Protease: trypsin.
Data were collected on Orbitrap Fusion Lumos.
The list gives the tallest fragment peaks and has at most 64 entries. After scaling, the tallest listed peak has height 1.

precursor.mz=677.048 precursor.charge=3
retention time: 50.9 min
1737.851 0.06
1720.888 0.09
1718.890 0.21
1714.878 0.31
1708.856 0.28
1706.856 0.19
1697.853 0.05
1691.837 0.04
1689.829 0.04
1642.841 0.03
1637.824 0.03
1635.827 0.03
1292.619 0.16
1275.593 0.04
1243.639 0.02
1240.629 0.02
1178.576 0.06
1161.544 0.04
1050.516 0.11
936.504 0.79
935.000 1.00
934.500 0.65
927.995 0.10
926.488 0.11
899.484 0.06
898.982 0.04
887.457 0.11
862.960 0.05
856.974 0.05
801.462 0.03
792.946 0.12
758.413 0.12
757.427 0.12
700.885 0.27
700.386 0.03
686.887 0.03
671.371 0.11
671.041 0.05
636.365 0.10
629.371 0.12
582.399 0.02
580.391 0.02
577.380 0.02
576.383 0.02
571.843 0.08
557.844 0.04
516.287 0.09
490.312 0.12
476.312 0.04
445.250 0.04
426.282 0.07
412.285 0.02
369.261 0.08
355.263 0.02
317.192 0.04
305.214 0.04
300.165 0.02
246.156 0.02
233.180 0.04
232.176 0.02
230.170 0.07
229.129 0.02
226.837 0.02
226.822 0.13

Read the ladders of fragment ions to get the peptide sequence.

The neutral mass is 2028.122 Da for the 3+ precursor at m/z 677.048.

y series from the C-terminal end, starting value H2O + H+ (19.018):
y2 246.156: +227.138 = tentatively A + R, or L/I + N, or Q + V, order unknown
y3 317.192: +71.036 = A
y4 445.250: +128.058 = Q
y5 516.287: +71.037 = A
y6 629.371: +113.084 = L/I
y7 758.413: +129.042 = E
y8 887.457: +129.044 = E
y9 1050.516: +163.059 = Y
y10 1178.576: +128.060 = Q
y11 1292.619: +114.043 = N
The last y ion falls 736.51 short of MH+, which corresponds to K(+304.21) with the terminal +304.21

Sequence with mass gaps: (+304.21)-K(+304.21)NQYEELAQA(227.138 Da). Leu and Ile weigh the same, so both are written L.

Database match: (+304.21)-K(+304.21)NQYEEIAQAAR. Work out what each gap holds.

Gap 227.138 -> AR (227.138)
The peptide's calculated mass is 2028.125 Da.

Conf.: confident, 99%
Assignments: y2-NH3 at 229.129 | y2 at 246.156 | y3-NH3 at 300.165 | intact tag at 305.214 | y3 at 317.192 | b1++ at 369.261 | b2++ at 426.282 | y4 at 445.250 | b3++ at 490.312 | y5 at 516.287 | b4++ at 571.843 | y6 at 629.371 | b5++ at 636.365 | p-H2O+++ at 671.041 | p-NH3+++ at 671.371 | b6++ at 700.885 | b7++ at 757.427 | y7 at 758.413 | b8++ at 792.946 | b9++ at 856.974 | y8 at 887.457 | y9 at 1050.516 | y10-NH3 at 1161.544 | y10 at 1178.576 | y11-NH3 at 1275.593 | y11 at 1292.619